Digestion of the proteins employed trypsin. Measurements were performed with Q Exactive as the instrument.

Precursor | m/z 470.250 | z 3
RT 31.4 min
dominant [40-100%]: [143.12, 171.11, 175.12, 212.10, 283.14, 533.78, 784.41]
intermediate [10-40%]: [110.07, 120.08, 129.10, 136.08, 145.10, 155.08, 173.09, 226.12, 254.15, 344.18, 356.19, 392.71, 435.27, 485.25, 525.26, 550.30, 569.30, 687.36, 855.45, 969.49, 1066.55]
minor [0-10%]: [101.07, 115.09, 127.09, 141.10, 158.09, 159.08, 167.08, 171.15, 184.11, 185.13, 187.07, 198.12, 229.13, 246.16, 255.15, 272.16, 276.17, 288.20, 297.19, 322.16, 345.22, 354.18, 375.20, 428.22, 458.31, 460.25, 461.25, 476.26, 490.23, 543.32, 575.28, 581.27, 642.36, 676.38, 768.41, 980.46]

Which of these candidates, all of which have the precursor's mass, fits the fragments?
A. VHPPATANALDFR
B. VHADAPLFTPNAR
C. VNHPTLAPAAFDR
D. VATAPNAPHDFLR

D fits best. Count of matched b and y ions: 2 for A, 4 for B, 1 for C and 17 for D.

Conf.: 99%
Peaks accounted for: {"175.12": "y1+ +R", "288.20": "y2+ +L", "435.27": "y3+ +F", "550.30": "y4+ +D", "687.36": "y5+ +H", "344.18": "y5++", "784.41": "y6+ +P", "392.71": "y6++", "855.45": "y7+ +A", "428.22": "y7++", "969.49": "y8+ +N", "485.25": "y8++", "1066.55": "y9+ +P", "533.78": "y9++", "569.30": "y10++ +A", "171.11": "b2+ +VA", "272.16": "b3+ +T", "158.09": "y1-NH3+", "525.26": "y9-NH3++", "254.15": "b3-H2O+", "143.12": "a2+", "145.10": "internal-AT-CO", "155.08": "internal-AT-H2O", "173.09": "internal-AT", "184.11": "internal-PN-CO", "212.10": "internal-PN", "283.14": "internal-APN", "354.18": "internal-APNA", "110.07": "imm. H", "120.08": "imm. F"}